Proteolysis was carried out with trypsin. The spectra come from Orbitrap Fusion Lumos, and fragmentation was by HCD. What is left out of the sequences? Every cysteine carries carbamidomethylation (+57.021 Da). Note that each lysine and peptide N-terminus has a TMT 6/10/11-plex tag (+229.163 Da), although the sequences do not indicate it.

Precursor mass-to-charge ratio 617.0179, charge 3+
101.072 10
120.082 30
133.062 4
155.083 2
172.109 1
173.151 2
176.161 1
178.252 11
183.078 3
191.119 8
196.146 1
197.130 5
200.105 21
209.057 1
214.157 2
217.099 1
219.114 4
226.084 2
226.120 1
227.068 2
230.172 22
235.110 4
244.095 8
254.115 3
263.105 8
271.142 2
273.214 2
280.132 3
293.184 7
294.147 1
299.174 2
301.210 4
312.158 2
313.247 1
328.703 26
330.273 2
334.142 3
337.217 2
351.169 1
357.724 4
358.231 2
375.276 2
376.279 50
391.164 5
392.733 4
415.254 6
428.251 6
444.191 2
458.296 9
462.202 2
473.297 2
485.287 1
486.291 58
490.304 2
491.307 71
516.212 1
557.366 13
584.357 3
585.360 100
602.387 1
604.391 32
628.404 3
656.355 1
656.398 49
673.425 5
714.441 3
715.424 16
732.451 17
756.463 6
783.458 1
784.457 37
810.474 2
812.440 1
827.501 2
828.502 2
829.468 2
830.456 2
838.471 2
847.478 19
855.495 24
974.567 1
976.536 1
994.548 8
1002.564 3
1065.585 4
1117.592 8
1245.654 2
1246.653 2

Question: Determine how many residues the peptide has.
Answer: It has 14 residues.

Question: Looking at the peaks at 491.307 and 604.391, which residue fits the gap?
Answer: The gap is 113.084, which matches leucine or isoleucine (L/I), residue mass 113.084.

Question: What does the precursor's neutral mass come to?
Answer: Subtract 1.00728 from the m/z and multiply the result by 3: 1848.032 Da.

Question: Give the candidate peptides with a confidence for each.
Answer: AGGAVAQAFDQIDK
Posterior probability: 99%
Lower-ranked matches: none found

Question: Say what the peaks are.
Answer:
376.28	y1 +K
491.31	y2 +D
604.39	y3 +I
732.45	y4 +Q
847.48	y5 +D
994.55	y6 +F
1065.59	y7 +A
301.21	b1 +A
358.23	b2 +G
415.25	b3 +G
486.29	b4 +A
585.36	b5 +V
656.40	b6 +A
784.46	b7 +Q
855.50	b8 +A
1002.56	b9 +F
1117.59	b10 +D
1245.65	b11 +Q
473.30	y2-H2O
714.44	y4-H2O
715.42	y4-NH3
357.72	y4-H2O 2+
829.47	y5-H2O
830.46	y5-NH3
976.54	y6-H2O
838.47	b8-NH3
273.21	a1
458.30	a4
557.37	a5
628.40	a6
756.46	a7
827.50	a8
974.57	a9
172.11	int(AQ-CO)
191.12	int(AF-CO)
200.11	int(AQ)
219.11	int(AF)
235.11	int(FD-CO)
244.10	int(DQ)
263.11	int(FD)
271.14	int(AQA)
299.17	int(VAQ)
334.14	int(AFD)
391.16	int(FDQ)
462.20	int(QAFD)
101.07	immonium Q
120.08	immonium F
230.17	whole tag
828.50	a8 isotope
1246.65	b11 isotope

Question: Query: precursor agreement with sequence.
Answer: The deviation from the calculated m/z of 617.0122 is +9.3 ppm.

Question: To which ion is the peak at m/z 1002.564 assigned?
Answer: The identity of the m/z 1002.564 peak is b9: the first 9 residues (AGGAVAQAF), charge 1+.

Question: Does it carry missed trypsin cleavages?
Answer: The peptide contains none.

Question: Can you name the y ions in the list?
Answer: y1, y2, y3, y4, y5, y6 and y7.